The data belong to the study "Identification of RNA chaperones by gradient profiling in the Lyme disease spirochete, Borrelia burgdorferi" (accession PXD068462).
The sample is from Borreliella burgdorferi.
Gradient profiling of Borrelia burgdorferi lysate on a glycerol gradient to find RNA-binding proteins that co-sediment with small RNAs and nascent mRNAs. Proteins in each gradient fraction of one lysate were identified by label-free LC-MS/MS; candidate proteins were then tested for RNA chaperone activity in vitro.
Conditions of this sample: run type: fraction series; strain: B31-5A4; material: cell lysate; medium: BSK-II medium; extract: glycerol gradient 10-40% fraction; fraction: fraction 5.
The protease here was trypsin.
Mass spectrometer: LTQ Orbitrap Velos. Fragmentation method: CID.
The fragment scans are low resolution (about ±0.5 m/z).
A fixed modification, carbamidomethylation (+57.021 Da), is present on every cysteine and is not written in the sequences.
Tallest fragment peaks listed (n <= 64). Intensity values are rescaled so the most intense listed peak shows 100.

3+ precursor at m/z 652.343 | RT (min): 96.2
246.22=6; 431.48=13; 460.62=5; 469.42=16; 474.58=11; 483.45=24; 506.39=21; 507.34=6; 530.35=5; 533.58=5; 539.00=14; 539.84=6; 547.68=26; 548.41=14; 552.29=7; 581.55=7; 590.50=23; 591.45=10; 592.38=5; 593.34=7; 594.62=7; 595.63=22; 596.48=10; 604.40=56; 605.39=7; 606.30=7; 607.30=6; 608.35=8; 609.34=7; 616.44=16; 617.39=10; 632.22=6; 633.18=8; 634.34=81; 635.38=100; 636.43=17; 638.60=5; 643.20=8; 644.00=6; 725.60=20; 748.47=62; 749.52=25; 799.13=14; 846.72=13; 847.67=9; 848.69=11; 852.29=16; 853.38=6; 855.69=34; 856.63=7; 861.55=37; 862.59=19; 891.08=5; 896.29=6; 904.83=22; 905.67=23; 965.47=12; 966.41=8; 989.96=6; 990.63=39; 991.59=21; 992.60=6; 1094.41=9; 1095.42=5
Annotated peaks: {"246.22": "y2", "431.48": "y7^2", "483.45": "b8^2", "506.39": "y4", "507.34": "y4 iso1", "539.00": "b9-H2O^2", "547.68": "b9^2", "552.29": "b4", "604.40": "b10^2", "635.38": "y5", "636.43": "y5 iso1", "725.60": "b12^2", "748.47": "y6", "749.52": "y6 iso1", "799.13": "b13^2", "848.69": "y14^2", "852.29": "b7", "853.38": "b7 iso1", "855.69": "b14^2", "861.55": "y7", "862.59": "y7 iso1", "904.83": "b15^2", "965.47": "b8", "966.41": "b8 iso1", "990.63": "y8", "991.59": "y8 iso1", "1094.41": "b9", "1095.42": "b9 iso1"}
Proposed peptides:
1. MKEYGNEIELIEFIVK (99%)
Modified residues: none
Elemental formula: C90H143N19O27S
Calculated mass: 1954.0122 Da
Bonds covered: 11 of 15
Protein: RNA-binding protein KhpA (khpA, O51639)
Protein's organism: Borreliella burgdorferi